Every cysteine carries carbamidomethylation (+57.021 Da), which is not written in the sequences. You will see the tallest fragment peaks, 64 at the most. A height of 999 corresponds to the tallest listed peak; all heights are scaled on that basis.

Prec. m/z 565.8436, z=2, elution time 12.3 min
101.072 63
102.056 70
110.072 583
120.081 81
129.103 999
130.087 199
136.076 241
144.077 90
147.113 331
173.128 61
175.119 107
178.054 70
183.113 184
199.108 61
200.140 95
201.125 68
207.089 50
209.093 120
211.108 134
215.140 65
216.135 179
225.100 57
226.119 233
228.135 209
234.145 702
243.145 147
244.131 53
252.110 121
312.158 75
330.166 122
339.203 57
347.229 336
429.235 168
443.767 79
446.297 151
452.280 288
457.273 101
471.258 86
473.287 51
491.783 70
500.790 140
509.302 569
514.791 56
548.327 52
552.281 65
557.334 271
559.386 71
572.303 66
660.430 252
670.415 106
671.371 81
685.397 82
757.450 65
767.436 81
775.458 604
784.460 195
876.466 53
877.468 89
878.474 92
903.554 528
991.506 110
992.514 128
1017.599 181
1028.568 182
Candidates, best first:
1. INKDTLVISK | secure
Mods: none
Theoretical neutral mass: 1129.6707 Da
Error: +1.7 ppm
Observed mass: 1129.673 Da
Stretches of unproven order: none
Peak annotations:
129.103: y1-H2O
234.145: y2
775.458: y7
509.302: y9 2+
903.554: y8
347.229: y3
147.113: y1
452.280: y8 2+
557.334: parent-NH3 2+
660.430: y6
228.135: b2
130.087: y1-NH3
784.460: b7
183.113: internal IS-H2O
1017.599: y9
216.135: y2-H2O
429.235: internal DTLV
446.297: y4
243.145: internal NK
500.790: y9-NH3 2+
211.108: b2-NH3
330.166: internal DTL
200.140: a2
471.258: b4
767.436: b7-NH3
443.767: y8-NH3 2+
312.158: internal DTL-H2O
559.386: y5
201.125: internal IS
572.303: b5
757.450: y7-H2O
215.140: internal TL
173.128: internal IS-CO
339.203: b3-NH3
244.131: internal KD

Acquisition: Organism: Plasmodium falciparum 3D7. The study characterizes histone post-translational modifications in Plasmodium falciparum gametocytes across development. Histones were extracted from early (day 4, stage II), middle (day 8, stage III-IV) and late (day 12, stage V) gametocytes and analysed by mass spectrometry. Recorded for this sample: strain: 3D7; material: gametocytes; extract: acid-extracted histones, in-gel digest. Proteolysis was carried out with trypsin. The mass spectrometer was Q Exactive Plus.